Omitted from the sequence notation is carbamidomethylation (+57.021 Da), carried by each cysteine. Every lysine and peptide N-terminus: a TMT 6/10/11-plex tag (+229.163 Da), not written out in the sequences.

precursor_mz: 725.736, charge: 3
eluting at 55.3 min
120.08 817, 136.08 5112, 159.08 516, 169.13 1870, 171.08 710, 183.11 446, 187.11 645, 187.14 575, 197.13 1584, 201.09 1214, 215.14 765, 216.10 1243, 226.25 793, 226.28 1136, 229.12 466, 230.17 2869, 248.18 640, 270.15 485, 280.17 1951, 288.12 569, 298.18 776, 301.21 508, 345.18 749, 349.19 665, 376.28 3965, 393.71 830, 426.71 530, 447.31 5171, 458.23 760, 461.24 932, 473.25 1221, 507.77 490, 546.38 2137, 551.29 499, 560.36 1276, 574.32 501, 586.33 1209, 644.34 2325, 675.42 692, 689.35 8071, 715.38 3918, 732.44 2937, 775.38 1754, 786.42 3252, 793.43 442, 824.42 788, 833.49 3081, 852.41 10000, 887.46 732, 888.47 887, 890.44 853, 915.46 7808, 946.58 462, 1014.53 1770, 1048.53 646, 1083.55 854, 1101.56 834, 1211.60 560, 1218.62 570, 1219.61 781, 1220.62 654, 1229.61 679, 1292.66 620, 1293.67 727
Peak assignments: 376.28 = y1+, 447.31 = y2+, 546.38 = y3+, 675.42 = y4+, 732.44 = y5+, 833.49 = y6+, 946.58 = y7+, 473.25 = b2+, 586.33 = b3+, 715.38 = b4+, 786.42 = b5+, 915.46 = b6+, 1014.53 = b7+, 1101.56 = b8+, 1229.61 = b9+, 1083.55 = b8-H2O+, 1211.60 = b9-H2O+, 887.46 = a6+, 288.12 = internal TGE, 230.17 = whole tag
Interpretation: QDLEAEVSQLTGEVAK - firm, 99%
PTMs: only the fixed ones
Cleavages seen: 14 of 15
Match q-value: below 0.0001
Protein match: Protein diaphanous homolog 1 (DIAPH1, O60610)
Position in protein: 535-550
Taxon: Homo sapiens
Observed mass: 2174.186 Da
Residues whose order the peaks leave open: Q1-D2

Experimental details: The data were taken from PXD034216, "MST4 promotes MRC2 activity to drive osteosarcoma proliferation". The sample was sourced from Homo sapiens. Experimental condition: strain: SaOS-2; material: osteosarcoma cells; tmt mix: MST4 overexpression and empty vector control, three replicates each. Enzyme used for proteolysis: trypsin. Instrument used: Orbitrap Fusion. Fragmentation used: HCD.